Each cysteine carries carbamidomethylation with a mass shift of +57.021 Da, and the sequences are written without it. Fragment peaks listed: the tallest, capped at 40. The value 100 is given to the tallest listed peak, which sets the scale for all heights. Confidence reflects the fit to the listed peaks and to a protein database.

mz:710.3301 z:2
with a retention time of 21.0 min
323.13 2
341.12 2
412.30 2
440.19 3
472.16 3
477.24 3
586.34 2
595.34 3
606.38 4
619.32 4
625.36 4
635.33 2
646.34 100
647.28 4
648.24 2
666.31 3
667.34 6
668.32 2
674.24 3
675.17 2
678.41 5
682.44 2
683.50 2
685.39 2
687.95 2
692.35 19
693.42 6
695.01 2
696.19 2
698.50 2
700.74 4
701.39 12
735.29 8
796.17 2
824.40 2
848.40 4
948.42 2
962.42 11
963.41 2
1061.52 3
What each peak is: {"y5+": 477.24, "y6+": 606.38, "y7+": 735.29, "y8+": 848.40, "y9+": 962.42, "y10+": 1061.52, "y11++": 595.34, "b6+": 685.39, "b3-H2O+": 341.12, "b4-H2O+": 440.19, "b6-H2O+": 667.34, "precursor-H2O++": 701.39, "y9+ isotope": 963.41}
Top candidate: ETQVNLEEGESGK (confidence 99%)
Modifications: none | Chemical formula: C57H94N16O26 | Calculated mass: 1418.6525 Da | Bond coverage: 7 of 12 | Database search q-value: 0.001 | Peptide ends: one end was not made by the enzyme

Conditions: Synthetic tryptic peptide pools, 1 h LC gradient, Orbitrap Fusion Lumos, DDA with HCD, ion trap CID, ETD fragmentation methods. Which fragmentation method? CID. Fragment masses are of low resolution, good to about 0.5 m/z. The sample consists of synthetic peptides.